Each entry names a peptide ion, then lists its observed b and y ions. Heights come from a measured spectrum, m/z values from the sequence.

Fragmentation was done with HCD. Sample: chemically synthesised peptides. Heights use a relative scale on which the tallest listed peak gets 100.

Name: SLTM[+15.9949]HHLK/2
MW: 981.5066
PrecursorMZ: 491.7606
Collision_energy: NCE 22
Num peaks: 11
147.113 52 y_1
201.123 38 b_2
260.197 16 y_2
391.703 100 y_6++
418.708 10 b_7++
448.245 13 y_7++
534.315 14 y_4
681.350 18 y_5
723.324 15 b_6
782.398 88 y_6
836.408 14 b_7

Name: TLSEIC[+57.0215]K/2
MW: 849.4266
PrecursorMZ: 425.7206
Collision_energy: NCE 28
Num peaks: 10
147.113 7 y_1
215.139 22 b_2
302.171 2 b_3
307.143 17 y_2
318.655 1 y_5++
375.197 2 y_6++
420.228 10 y_3
549.270 7 y_4
636.302 100 y_5
749.386 5 y_6

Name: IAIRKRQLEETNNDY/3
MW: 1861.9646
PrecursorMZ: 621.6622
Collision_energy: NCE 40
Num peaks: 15
182.081 100 y_1
185.128 32 b_2
297.108 26 y_2
298.213 2 b_3
369.758 12 b_6++
433.788 12 b_7++
454.314 10 b_4
490.330 9 b_8++
554.851 56 b_9++
619.372 62 b_10++
669.896 16 b_11++
726.918 71 b_12++
738.510 3 b_6
783.939 34 b_13++
841.453 33 b_14++

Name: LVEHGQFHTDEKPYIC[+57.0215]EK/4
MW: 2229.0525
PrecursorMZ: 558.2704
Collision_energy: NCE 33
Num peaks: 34
147.113 26 y_1
213.160 41 b_2
240.134 27 b_4++
276.155 10 y_2
342.202 4 b_3
405.197 68 y_6++
436.186 40 y_3
469.244 8 y_7++
474.738 8 b_8++
479.261 6 b_4
506.916 5 b_13+++
522.913 5 y_12+++
525.262 12 b_9++
533.766 17 y_8++
549.270 46 y_4
582.775 22 b_10++
584.607 11 y_14+++
591.279 5 y_9++
630.293 77 y_15+++
641.803 25 y_10++
647.297 22 b_11++
664.341 9 b_6
673.307 48 y_16+++
695.323 8 b_17+++
706.330 22 y_17+++
710.332 18 y_11++
711.344 17 b_12++
712.333 34 y_5
783.867 13 y_12++
809.386 100 y_6
811.410 17 b_7
876.406 36 y_14++
1066.524 6 y_8
1181.551 5 y_9

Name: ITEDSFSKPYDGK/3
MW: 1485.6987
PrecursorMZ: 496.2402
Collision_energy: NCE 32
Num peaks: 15
147.113 16 y_1
204.134 54 y_2
215.139 18 b_2
319.161 16 y_3
482.225 6 y_4
514.756 11 y_9++
572.269 15 y_10++
579.277 100 y_5
636.791 21 y_11++
687.315 49 y_12++
707.372 18 y_6
794.404 30 y_7
941.473 16 y_8
1028.505 13 y_9
1143.532 18 y_10

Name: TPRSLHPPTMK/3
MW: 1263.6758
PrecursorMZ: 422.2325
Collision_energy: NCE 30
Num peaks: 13
147.113 74 y_1
199.108 11 b_2
278.153 15 y_2
287.157 88 y_5++
346.696 22 b_6++
379.201 9 y_3
395.222 23 b_7++
443.748 11 b_8++
476.254 50 y_4
494.272 40 b_9++
555.325 45 b_5
573.307 100 y_5
692.384 79 b_6

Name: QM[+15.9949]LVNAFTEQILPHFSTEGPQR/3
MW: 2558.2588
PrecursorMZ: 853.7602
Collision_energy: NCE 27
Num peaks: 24
175.119 8 y_1
276.101 21 b_2
389.185 13 b_3
457.252 14 y_4
488.254 8 b_4
529.754 10 y_9++
578.281 46 y_10++
634.823 25 y_11++
755.394 9 y_13++
774.374 14 y_7
819.915 10 y_14++
819.919 10 b_14++
820.402 14 b_7
870.439 32 y_15++
921.442 15 y_8
921.450 15 b_8
943.973 55 y_16++
979.492 38 y_17++
1036.513 92 y_18++
1086.048 34 y_19++
1142.590 32 y_20++
1155.554 100 y_10
1268.638 24 y_11
1381.722 6 y_12